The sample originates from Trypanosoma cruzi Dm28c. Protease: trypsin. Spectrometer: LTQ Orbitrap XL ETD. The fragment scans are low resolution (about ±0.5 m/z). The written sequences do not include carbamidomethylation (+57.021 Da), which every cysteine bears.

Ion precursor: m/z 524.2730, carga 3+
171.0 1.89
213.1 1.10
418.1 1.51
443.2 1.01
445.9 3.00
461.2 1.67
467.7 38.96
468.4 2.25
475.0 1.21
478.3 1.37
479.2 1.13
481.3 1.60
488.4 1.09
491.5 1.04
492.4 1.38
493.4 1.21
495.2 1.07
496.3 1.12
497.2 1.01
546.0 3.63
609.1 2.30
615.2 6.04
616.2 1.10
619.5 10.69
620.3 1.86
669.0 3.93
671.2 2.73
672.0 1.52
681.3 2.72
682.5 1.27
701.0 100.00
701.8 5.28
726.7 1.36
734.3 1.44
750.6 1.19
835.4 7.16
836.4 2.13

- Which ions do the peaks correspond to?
  * 681.3 = y7
* 467.7 = y10++
* 546.0 = y11++
* 619.5 = y12++
* 701.0 = y13++
* 445.9 = b8++
* 682.5 = y7 isotope

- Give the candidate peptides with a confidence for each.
  1. AVYM[Oxidation]RPGVGYGGLSK (prob. 0.99)

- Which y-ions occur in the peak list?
  y7, y10, y11, y12 and y13.

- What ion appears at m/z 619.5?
  Identity of m/z 619.5: y12++ - the last 12 residues (MRPGVGYGGLSK), charge 2+.

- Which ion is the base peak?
  m/z 701.0 represents y13++, namely the last 13 residues (YMRPGVGYGGLSK), charge 2+.

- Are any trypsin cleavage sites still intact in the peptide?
  The peptide contains none.